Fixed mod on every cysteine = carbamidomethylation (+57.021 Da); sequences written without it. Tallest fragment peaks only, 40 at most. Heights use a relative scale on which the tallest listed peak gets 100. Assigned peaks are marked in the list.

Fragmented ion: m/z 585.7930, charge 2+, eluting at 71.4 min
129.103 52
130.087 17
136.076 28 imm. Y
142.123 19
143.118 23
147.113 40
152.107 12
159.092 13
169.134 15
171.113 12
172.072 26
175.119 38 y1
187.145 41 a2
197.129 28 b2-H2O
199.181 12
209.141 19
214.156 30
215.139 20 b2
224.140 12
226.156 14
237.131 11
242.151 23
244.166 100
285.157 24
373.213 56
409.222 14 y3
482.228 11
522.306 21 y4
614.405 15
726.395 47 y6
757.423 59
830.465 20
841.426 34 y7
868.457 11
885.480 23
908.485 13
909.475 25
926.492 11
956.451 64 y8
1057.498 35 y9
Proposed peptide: LTDDGFIYAR
Match confidence: 99%
Elemental formula: C53H79N13O17
Error: -0.2 ppm
Backbone bonds with an ion: 7 of 9
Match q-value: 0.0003

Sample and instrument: Sampled organism(s): Bombyx mori. Conditions of this sample: material: whole animal; time: pupa, day 3 post-pupation; stage: pupa. Digestion was done with trypsin. Precursors were fragmented using HCD; instrument: Orbitrap Exploris 480.